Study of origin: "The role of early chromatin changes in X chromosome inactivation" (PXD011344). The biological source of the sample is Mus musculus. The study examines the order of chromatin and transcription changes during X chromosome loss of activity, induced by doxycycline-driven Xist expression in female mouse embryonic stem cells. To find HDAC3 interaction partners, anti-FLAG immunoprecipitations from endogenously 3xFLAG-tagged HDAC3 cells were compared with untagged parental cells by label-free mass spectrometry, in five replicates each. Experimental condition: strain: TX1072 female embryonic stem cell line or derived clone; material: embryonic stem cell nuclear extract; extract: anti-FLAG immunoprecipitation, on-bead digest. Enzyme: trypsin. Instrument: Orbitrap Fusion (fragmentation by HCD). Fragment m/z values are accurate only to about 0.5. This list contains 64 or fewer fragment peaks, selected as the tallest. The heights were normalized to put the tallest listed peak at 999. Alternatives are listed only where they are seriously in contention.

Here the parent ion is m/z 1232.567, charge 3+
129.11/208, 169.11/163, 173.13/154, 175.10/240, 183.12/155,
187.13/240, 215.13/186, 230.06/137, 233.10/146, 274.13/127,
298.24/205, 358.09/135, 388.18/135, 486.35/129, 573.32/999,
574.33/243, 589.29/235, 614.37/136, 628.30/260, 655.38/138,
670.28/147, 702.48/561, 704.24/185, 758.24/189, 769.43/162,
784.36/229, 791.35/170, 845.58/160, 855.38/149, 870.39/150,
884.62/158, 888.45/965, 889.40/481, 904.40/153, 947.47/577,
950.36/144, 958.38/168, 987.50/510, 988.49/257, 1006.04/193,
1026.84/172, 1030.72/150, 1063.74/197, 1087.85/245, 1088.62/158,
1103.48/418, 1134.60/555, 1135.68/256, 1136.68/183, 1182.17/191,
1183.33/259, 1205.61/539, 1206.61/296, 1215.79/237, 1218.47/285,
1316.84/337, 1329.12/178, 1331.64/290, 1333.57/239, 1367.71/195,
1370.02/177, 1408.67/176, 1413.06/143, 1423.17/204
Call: HAQGGM[Oxidation]WYGVDINNENIADNFQAFVWEPAMVR [0.98]
Mods: oxidation on M6 | Molecular formula: C165H235N45O49S2 | Calculated mass: 3694.6722 Da | Cleavages seen: 16 of 31 | Protein: T-complex protein 1 subunit eta (Cct7, P80313) | Position in protein: 468-499 | Order taken from the database: H1-Q3, G4-W7, Y8-V10, N13-I17, D19-F21, P28-M30
Fragment ions: 169.11: b(3)++ | 175.10: y(1)+ | 274.13: y(2)+ | 388.18: y(3)-NH3+ | 573.32: y(5)+ | 574.33: y(5)+ isotope | 702.48: y(6)+ | 784.36: b(7)+ | 855.38: y(14)++ | 870.39: y(7)-H2O+ | 888.45: y(7)+ | 889.40: y(7)+ isotope | 947.47: y(16)++ or b(8)+ | 958.38: b(17)++ | 987.50: y(8)+ | 988.49: y(8)+ isotope | 1103.48: b(10)+ | 1134.60: y(9)+ | 1135.68: y(9)+ isotope | 1182.17: b(21)++ | 1183.33: y(20)++ | 1205.61: y(10)+ | 1206.61: y(10)+ isotope | 1218.47: b(11)+ | 1331.64: b(12)+ | 1333.57: y(11)+